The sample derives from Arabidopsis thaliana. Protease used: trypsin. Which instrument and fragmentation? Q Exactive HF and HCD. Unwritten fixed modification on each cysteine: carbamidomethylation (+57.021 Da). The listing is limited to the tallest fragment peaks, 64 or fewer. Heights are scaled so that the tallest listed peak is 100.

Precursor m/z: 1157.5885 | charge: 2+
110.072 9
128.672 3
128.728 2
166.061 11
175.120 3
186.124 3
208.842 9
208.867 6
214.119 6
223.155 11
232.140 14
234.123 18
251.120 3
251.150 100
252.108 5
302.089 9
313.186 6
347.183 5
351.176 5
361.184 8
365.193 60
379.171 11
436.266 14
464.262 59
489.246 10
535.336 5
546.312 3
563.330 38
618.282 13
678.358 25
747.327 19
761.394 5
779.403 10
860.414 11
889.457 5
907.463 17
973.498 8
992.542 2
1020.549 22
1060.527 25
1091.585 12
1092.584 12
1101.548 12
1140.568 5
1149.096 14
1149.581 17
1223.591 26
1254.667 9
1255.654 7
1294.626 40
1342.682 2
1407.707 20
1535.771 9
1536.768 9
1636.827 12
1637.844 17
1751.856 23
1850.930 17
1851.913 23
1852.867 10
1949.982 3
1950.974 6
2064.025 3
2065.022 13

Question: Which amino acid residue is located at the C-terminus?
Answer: Arginine, R.

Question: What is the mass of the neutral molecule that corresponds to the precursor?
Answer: 2313.162 Da, which is the difference m/z − 1.00728 multiplied by 2.

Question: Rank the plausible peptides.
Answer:
* LHNVVDTQIAYSLIEEQEGR | 99%

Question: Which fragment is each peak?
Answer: 175.120 y1, 232.140 y2, 361.184 y3, 489.246 y4, 618.282 y5, 747.327 y6, 860.414 y7, 973.498 y8, 1060.527 y9, 1223.591 y10, 1294.626 y11, 1407.707 y12, 1535.771 y13, 1636.827 y14, 1751.856 y15, 1949.982 y17, 2064.025 y18, 251.150 b2, 365.193 b3, 464.262 b4, 563.330 b5, 678.358 b6, 779.403 b7, 907.463 b8, 1020.549 b9, 1091.585 b10, 347.183 b3-H2O, 761.394 b7-H2O, 889.457 b8-H2O, 2065.022 b18-H2O, 223.155 a2, 436.266 a4, 535.336 a5, 186.124 internal-NV-CO, 214.119 internal-NV, 252.108 internal-HN, 313.186 internal-NVV, 351.176 internal-HNV, 110.072 immonium H, 1092.584 b10 M+1, 1536.768 y13 M+1, 1637.844 y14 M+1, 1950.974 y17 M+1

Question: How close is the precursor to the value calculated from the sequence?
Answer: The calculated m/z is 1157.5873, so the error is +1.0 ppm.

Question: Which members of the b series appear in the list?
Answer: b2, b3, b4, b5, b6, b7, b8, b9 and b10.